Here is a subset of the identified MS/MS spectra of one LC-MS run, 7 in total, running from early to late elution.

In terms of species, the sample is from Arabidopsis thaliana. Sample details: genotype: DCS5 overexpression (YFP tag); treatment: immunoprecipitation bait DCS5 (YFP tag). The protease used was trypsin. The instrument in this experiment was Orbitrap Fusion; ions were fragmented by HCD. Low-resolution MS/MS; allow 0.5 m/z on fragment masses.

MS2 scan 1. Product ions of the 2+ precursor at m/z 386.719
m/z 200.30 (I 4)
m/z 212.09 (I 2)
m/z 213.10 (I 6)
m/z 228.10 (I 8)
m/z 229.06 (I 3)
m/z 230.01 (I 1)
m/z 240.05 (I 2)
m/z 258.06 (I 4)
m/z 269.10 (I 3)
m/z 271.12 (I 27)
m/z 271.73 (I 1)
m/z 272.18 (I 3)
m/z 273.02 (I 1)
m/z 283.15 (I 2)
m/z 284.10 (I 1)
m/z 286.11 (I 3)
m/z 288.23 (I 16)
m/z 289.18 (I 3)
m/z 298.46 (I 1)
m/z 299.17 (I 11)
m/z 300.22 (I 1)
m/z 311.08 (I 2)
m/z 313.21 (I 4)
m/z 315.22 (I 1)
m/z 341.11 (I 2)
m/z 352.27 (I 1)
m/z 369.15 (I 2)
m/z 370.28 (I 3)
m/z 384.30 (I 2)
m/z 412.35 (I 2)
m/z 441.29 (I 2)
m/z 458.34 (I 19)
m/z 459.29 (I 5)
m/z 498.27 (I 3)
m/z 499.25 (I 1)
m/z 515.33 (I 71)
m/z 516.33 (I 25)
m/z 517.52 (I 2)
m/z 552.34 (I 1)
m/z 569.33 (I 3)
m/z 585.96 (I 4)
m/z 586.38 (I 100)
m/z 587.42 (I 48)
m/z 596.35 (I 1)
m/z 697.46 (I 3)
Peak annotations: b3 258.06 | y2-NH3 271.12 | y2 288.23 | y3-NH3 370.28 | y4 458.34 | y4 13C 459.29 | y5-NH3 498.27 | y5-NH3 13C 499.25 | y5 515.33 | y5 13C 516.33 | y6-NH3 569.33 | y6 586.38 | y6 13C 587.42 | y7-H2O 697.46
Call: GEAGAVIR (0.98)
Elemental formula: C32H57N11O11
Bonds covered: 4 of 7
Measured neutral mass: 771.423 Da

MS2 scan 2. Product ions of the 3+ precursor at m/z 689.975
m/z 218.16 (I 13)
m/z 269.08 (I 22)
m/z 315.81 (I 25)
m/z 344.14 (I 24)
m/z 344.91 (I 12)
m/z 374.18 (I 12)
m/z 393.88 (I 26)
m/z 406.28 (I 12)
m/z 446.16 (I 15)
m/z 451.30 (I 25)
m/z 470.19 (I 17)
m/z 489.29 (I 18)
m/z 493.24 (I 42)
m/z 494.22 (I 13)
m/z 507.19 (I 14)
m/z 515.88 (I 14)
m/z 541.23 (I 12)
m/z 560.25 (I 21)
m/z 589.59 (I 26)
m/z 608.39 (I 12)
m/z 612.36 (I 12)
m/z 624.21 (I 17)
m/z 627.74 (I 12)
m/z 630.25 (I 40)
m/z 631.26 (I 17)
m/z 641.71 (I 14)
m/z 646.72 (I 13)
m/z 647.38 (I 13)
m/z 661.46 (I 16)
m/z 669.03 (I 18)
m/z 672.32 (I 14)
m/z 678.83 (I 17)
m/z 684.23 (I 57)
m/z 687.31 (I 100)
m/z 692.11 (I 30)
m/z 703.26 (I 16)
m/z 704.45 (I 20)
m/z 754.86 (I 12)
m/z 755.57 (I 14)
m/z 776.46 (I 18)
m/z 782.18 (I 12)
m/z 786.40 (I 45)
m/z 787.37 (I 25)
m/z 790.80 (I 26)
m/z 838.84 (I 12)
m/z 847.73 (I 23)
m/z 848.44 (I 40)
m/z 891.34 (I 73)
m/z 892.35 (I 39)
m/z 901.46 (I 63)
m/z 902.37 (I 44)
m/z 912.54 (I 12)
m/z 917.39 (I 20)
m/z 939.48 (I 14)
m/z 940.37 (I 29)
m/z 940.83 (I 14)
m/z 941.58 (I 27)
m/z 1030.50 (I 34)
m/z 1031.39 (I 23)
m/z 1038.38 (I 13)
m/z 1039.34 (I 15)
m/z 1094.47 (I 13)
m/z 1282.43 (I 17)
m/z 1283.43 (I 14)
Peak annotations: y2 218.16 | y6 2+ 315.81 | y7 2+ or y10 3+ 344.14 | b4 374.18 | y8 2+ 393.88 | y4 406.28 | b9 2+ 446.16 | y9 2+ 451.30 | y13 3+ 470.19 | b5 489.29 | y5 493.24 | y5 13C 494.22 | y10 2+ 515.88 | b6 560.25 | y11 2+ 589.59 | y6 630.25 | y6 13C 631.26 | b12 2+ 641.71 | y12 2+ 646.72 | prec-H2O 3+ 684.23 | y7 687.31 | y13 2+ 704.45 | y14 2+ 754.86 | b8 776.46 | y8 786.40 | y8 13C 787.37 | y15 2+ 790.80 | y16-H2O 2+ 838.84 | y16 2+ 847.73 | b9 891.34 | b9 13C 892.35 | y9 901.46 | y9 13C 902.37 | y18 2+ 940.37 | y10 1030.50 | y10 13C 1031.39 | b10 1038.38 | b12 1282.43 | b12 13C 1283.43
Call: STGKDATDDFEDVGHSSTAK (0.99)
Elemental formula: C84H130N24O37
Bonds covered: 15 of 19
Measured neutral mass: 2066.903 Da

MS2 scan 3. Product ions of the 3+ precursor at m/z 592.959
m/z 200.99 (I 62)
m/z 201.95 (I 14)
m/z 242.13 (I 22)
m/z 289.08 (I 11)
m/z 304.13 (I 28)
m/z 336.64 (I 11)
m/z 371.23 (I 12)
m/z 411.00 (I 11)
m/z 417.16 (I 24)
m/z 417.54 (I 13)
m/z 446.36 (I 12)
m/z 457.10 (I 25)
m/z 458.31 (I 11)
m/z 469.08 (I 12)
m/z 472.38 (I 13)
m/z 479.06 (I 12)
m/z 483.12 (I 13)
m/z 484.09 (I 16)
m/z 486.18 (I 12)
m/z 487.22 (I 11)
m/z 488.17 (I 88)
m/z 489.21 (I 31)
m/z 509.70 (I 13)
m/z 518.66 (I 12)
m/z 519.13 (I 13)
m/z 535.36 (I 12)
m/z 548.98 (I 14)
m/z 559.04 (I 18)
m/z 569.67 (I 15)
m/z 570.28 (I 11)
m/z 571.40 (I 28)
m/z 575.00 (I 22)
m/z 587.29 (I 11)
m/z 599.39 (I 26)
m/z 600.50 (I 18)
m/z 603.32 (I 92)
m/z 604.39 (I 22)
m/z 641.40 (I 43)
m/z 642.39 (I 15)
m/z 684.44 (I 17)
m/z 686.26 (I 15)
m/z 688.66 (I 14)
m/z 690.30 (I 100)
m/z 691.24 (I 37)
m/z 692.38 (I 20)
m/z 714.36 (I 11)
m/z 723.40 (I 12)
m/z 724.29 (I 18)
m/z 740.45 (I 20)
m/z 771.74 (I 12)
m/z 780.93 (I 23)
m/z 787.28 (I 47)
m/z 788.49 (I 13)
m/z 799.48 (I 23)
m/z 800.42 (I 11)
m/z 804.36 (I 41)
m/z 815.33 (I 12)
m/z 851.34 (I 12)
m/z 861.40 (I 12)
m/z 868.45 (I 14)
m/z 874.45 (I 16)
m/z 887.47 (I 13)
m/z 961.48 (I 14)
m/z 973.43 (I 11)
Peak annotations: b2 200.99 | y2 304.13 | y3 417.16 | y8 2+ 446.36 | y4 488.17 | y4 13C 489.21 | b5 571.40 | y5 603.32 | y5 13C 604.39 | b6 684.44 | y6 690.30 | y6 13C 691.24 | b7 799.48 | b7 13C 800.42 | y7 804.36 | b9 973.43
Call: AELKELDSSNSDAIER (0.99)
Elemental formula: C72H121N21O31
Bonds covered: 11 of 15
Measured neutral mass: 1775.855 Da

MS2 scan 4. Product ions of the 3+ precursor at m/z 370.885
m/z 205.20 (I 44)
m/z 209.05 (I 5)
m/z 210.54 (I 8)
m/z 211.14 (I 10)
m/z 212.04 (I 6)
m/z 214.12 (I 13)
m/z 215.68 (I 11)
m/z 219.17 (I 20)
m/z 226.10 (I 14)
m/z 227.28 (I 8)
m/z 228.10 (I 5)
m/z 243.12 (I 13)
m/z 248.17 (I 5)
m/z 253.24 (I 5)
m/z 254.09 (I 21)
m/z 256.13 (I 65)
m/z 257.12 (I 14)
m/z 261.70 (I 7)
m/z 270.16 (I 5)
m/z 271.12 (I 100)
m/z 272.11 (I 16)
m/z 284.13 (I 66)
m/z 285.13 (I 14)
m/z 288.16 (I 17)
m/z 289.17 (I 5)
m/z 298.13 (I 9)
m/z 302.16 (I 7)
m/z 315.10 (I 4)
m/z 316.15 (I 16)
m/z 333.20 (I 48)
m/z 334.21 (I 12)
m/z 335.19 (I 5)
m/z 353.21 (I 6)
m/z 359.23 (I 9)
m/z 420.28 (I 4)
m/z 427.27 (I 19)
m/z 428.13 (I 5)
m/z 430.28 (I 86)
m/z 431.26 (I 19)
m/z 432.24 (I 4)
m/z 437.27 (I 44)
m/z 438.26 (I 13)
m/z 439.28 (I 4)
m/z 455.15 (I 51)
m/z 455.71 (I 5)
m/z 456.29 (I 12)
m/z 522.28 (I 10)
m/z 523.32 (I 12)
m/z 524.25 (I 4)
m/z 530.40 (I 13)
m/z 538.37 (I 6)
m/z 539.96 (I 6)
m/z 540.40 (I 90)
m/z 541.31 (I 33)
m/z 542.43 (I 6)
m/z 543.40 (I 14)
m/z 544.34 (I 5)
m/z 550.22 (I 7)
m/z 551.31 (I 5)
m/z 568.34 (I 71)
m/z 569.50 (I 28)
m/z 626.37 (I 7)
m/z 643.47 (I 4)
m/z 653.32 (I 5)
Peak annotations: y3 2+ 215.68 | b4-H2O 2+ 219.17 | a2 243.12 | b2 271.12 | y2-NH3 316.15 | y2 333.20 | y3 430.28 | y3 13C 431.26 | b4 455.15 | y4 543.40 | y4 13C 544.34 | b5 568.34 | b5 13C 569.50
Call: RNPSLLPWK (0.99)
Elemental formula: C52H83N15O12
Bonds covered: 5 of 8
Measured neutral mass: 1109.633 Da

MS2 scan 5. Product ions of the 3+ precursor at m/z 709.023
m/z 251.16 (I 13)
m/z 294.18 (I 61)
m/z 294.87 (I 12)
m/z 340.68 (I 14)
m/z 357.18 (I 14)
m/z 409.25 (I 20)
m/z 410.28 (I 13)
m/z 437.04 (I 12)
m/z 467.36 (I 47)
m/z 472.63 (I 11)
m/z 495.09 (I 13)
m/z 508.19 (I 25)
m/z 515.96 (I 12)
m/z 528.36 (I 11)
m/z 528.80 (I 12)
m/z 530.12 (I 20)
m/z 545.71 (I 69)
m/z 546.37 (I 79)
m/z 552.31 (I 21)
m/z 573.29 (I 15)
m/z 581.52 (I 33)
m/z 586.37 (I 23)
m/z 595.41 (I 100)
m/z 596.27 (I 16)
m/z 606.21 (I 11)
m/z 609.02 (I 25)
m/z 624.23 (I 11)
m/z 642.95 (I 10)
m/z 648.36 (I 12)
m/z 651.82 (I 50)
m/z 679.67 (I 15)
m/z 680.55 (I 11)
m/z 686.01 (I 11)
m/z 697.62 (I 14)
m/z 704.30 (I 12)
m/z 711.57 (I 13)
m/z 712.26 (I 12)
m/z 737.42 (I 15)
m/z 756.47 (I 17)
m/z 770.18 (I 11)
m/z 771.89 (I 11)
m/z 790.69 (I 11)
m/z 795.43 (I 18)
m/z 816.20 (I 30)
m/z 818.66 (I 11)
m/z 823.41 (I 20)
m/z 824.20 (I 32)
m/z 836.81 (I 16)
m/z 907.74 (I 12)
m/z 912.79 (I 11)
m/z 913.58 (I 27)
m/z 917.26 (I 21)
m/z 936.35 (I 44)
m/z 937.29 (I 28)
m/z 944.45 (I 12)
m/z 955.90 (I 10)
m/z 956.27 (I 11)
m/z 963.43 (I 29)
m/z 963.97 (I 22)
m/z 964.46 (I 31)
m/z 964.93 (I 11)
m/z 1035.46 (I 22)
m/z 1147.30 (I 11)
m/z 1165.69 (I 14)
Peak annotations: y2 294.18 | y3 409.25 | b5 495.09 | y4 508.19 | b10 2+ 545.71 | b11-H2O 2+ 586.37 | b11 2+ 595.41 | b6-H2O or y5-NH3 606.21 | b6 624.23 | b12 2+ or y11 2+ 651.82 | b7 737.42 | y14 2+ 816.20 | y7 823.41 | b8 824.20 | y16 2+ 912.79 | y8 936.35 | y8 13C 937.29 | y17 2+ 963.43 | y9 1035.46
Call: AQTGHEISHEVLISDVDFK (0.99)
Elemental formula: C93H145N25O32
Bonds covered: 12 of 18
Measured neutral mass: 2124.047 Da

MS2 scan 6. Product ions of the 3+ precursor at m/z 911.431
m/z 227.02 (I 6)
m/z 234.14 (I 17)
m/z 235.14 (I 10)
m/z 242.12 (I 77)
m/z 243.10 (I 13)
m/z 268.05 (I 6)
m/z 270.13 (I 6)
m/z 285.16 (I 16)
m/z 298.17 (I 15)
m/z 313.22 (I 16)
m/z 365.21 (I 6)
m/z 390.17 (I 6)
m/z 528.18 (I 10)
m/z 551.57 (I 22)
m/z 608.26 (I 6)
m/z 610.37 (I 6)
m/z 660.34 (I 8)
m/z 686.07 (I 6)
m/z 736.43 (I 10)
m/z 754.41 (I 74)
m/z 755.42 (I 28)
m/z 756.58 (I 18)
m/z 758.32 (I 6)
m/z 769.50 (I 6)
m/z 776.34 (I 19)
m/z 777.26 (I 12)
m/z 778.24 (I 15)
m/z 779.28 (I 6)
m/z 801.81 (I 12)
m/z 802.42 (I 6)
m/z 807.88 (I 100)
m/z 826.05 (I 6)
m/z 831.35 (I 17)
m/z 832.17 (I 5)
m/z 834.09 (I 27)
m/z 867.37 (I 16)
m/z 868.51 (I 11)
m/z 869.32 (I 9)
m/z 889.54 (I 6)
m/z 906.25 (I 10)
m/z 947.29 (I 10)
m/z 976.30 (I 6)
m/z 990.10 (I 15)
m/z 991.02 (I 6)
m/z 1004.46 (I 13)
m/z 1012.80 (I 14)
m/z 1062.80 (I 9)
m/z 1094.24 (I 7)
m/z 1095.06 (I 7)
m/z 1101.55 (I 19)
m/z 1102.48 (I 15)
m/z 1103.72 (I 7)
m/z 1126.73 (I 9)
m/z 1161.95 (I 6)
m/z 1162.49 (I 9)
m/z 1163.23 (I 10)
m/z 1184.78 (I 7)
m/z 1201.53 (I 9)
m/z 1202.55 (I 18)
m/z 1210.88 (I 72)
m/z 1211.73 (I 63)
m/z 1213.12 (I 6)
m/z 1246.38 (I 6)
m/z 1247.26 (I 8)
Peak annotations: y2 234.14 | b3 242.12 | a4 285.16 | b4 313.22 | y3 365.21 | y4 528.18 | y10 2+ 608.26 | b7 610.37 | y6 754.41 | y6 13C 755.42 | y22 3+ 831.35 | y7 867.37 | y7 13C 868.51 | b19 2+ 990.10 | y8 1004.46 | y17 2+ 1012.80 | y9 1101.55 | y9 13C 1102.48 | y19 2+ 1126.73 | y20 2+ 1162.49 | b22 2+ 1184.78 | y21-H2O 2+ 1201.53 | y21 2+ 1210.88
Call: AGLAPAEVDEDGKEINPHIPEYMSK and a sodium ion in place of a proton (+21.982 Da), position not fixed by the fragments (0.90)
Measured neutral mass: 2731.271 Da

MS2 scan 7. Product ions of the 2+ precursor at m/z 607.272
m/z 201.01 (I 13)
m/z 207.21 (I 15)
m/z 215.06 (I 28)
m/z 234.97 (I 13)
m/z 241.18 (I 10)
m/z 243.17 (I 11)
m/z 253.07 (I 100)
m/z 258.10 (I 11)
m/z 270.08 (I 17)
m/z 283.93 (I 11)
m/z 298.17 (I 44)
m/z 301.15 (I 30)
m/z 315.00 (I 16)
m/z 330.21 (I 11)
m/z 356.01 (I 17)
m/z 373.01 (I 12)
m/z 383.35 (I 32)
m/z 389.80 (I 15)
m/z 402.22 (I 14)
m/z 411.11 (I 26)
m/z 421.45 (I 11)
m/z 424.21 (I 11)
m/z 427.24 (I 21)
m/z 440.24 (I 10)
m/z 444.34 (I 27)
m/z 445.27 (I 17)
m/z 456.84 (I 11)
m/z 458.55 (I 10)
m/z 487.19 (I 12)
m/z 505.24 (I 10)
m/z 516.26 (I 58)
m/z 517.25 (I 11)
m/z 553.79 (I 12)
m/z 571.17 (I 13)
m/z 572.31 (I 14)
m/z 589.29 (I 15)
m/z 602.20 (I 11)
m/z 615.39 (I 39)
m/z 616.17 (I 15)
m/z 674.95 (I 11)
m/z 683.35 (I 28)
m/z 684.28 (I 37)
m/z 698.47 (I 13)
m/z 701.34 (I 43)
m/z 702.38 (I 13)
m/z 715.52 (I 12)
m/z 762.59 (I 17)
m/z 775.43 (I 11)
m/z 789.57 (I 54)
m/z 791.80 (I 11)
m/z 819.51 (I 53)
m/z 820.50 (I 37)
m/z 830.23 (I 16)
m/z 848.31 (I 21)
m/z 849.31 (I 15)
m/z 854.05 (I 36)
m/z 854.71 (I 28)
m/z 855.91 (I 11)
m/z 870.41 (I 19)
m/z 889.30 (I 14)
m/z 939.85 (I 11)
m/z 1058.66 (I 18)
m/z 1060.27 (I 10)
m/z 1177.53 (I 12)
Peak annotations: b2-NH3 241.18 | y2 253.07 | b2 258.10 | b3-NH3 356.01 | b3 373.01 | b4-NH3 427.24 | b4 444.34 | b5 572.31 | b6-H2O 683.35 | b6-NH3 684.28 | b6 701.34 | b6 13C 702.38 | b7 848.31
Call: QEDAQEFLSF (0.99)
Elemental formula: C54H76N12O20
Bonds covered: 7 of 9
Measured neutral mass: 1212.529 Da